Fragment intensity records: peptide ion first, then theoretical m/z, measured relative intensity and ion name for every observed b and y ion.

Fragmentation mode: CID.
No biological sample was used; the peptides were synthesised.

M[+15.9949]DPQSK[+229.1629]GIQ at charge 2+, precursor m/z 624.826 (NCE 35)
551.792 / 999 <b8(2+)>
493.795 / 400 <y7(2+)>
932.471 / 120 <b6>
761.472 / 90 <y5>
1102.576 / 90 <b8>
466.739 / 70 <b6(2+)>
495.250 / 70 <b7(2+)>
575.213 / 70 <b5>
986.583 / 60 <y7>
674.440 / 50 <y4>
488.181 / 40 <b4>
317.182 / 30 <y3>
989.492 / 30 <b7>
260.160 / 20 <y2>
263.070 / 20 <b2>
381.240 / 10 <y5(2+)>
445.269 / 10 <y6(2+)>
889.530 / 10 <y6>

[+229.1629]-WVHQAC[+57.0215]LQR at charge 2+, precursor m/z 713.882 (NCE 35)
912.447 / 999 <y7>
1011.503 / 849 <b6>
416.250 / 629 <b1>
515.318 / 480 <b2>
775.388 / 380 <y6>
647.329 / 310 <y5>
652.377 / 300 <b3>
506.255 / 270 <b6(2+)>
780.435 / 260 <b4>
851.473 / 200 <b5>
1252.646 / 190 <b8>
388.198 / 170 <y6(2+)>
626.827 / 160 <b8(2+)>
576.292 / 140 <y4>
426.240 / 120 <b5(2+)>
562.797 / 100 <b7(2+)>
1124.587 / 90 <b7>
390.721 / 80 <b4(2+)>
456.727 / 40 <y7(2+)>
303.178 / 30 <y2>

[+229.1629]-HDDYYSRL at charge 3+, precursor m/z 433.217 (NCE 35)
299.145 / 999 <b3(2+)>
538.298 / 799 <y4>
375.235 / 539 <y3>
597.283 / 370 <b3>
367.229 / 320 <b1>
380.677 / 300 <b4(2+)>
701.362 / 270 <y5>
241.632 / 160 <b2(2+)>
760.346 / 150 <b4>
269.653 / 70 <y4(2+)>
351.184 / 70 <y5(2+)>
462.208 / 70 <b5(2+)>
482.256 / 70 <b2>
184.118 / 50 <b1(2+)>
816.389 / 50 <y6>
288.203 / 20 <y2>
583.775 / 20 <b7(2+)>

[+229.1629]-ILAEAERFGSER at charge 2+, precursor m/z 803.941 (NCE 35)
716.885 / 999 <b11(2+)>
1432.763 / 740 <b11>
856.498 / 555 <b6>
656.418 / 444 <b4>
751.385 / 407 <y6>
343.254 / 333 <b1>
595.283 / 296 <y5>
951.464 / 259 <y8>
456.338 / 222 <b2>
727.455 / 222 <b5>
527.375 / 148 <b3>
652.364 / 148 <b10(2+)>
376.196 / 111 <y6(2+)>
632.818 / 111 <y11(2+)>
1012.599 / 111 <b7>
448.215 / 74 <y4>
1264.628 / 74 <y11>
506.803 / 37 <b7(2+)>
580.337 / 37 <b8(2+)>
608.848 / 37 <b9(2+)>
1151.544 / 37 <y10>
1159.667 / 37 <b8>
1216.689 / 37 <b9>
1303.721 / 37 <b10>

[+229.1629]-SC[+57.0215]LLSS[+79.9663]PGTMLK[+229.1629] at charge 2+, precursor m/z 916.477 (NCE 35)
875.522 / 999 <y6>
703.401 / 307 <b4>
376.276 / 231 <y1>
790.433 / 154 <b5>
489.360 / 77 <y2>
590.317 / 77 <b3>
620.400 / 77 <y3>
721.448 / 77 <y4>
1456.678 / 77 <b11>
477.233 / 38 <b2>
621.822 / 38 <y9(2+)>
1129.553 / 38 <y8>

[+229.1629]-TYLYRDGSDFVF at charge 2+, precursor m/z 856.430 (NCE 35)
650.822 / 999 <b9(2+)>
724.356 / 350 <b10(2+)>
773.891 / 350 <b11(2+)>
521.282 / 130 <b6(2+)>
691.325 / 70 <y11(2+)>
926.530 / 70 <b5>
607.365 / 60 <b3>
770.429 / 50 <b4>
1041.557 / 40 <b6>
1105.495 / 40 <y9>
1381.642 / 40 <y11>
331.218 / 30 <b1>
494.281 / 30 <b2>
593.309 / 30 <b8(2+)>
1218.579 / 30 <y10>
1447.706 / 30 <b10>
549.793 / 20 <b7(2+)>
942.432 / 20 <y8>
1300.637 / 20 <b9>
609.793 / 10 <y10(2+)>

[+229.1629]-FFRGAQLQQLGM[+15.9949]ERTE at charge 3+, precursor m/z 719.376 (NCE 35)
653.367 / 999 <b9(2+)>
589.338 / 500 <b8(2+)>
674.830 / 500 <y11(2+)>
709.909 / 250 <b10(2+)>
738.309 / 250 <y6>
876.459 / 250 <b13(2+)>

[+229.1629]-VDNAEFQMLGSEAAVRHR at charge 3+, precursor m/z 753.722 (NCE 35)
908.450 / 999 <y16(2+)>
1043.023 / 896 <b17(2+)>
965.963 / 602 <y17(2+)>
974.493 / 514 <b16(2+)>
758.388 / 397 <b5>
1033.515 / 353 <b7>
905.457 / 264 <b6>
444.266 / 250 <b2>
629.346 / 235 <b4>
355.214 / 176 <y6(2+)>
1164.556 / 176 <b8>
558.308 / 162 <b3>
851.428 / 147 <y15(2+)>
982.518 / 132 <y9>
312.178 / 103 <y2>
463.252 / 103 <y8(2+)>
491.762 / 103 <y9(2+)>
677.854 / 88 <y12(2+)>
567.347 / 73 <y4>
613.825 / 73 <y11(2+)>
709.422 / 73 <y6>
1095.602 / 73 <y10>
1277.640 / 73 <b9>
329.239 / 59 <b1>
1334.661 / 59 <b10>
1550.736 / 59 <b12>
468.279 / 44 <y3>
815.910 / 44 <y14(2+)>
419.736 / 29 <y7(2+)>
548.305 / 29 <y10(2+)>
838.464 / 29 <y7>
925.496 / 29 <y8>
1226.642 / 29 <y11>
234.643 / 15 <y3(2+)>
284.177 / 15 <y4(2+)>
319.696 / 15 <y5(2+)>
638.385 / 15 <y5>
1791.878 / 15 <b15>

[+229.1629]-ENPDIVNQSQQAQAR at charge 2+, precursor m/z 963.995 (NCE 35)
685.335 / 999 <b4>
1242.655 / 809 <y11>
1454.735 / 410 <y13>
1030.502 / 350 <y9>
1129.571 / 350 <y10>
473.256 / 330 <b2>
798.419 / 320 <b5>
897.488 / 280 <b6>
1568.778 / 170 <y14>
359.213 / 150 <b1>
788.401 / 150 <y7>
916.460 / 150 <y8>
1011.531 / 130 <b7>
445.252 / 120 <y4>
1139.589 / 120 <b8>
573.310 / 70 <y5>
1226.621 / 70 <b9>
1357.682 / 70 <y12>
701.369 / 60 <y6>
570.308 / 50 <b3>
1354.680 / 50 <b10>
1482.739 / 50 <b11>
1752.871 / 50 <b14>
1553.776 / 30 <b12>
374.215 / 20 <y3>
784.892 / 20 <y14(2+)>
1681.834 / 20 <b13>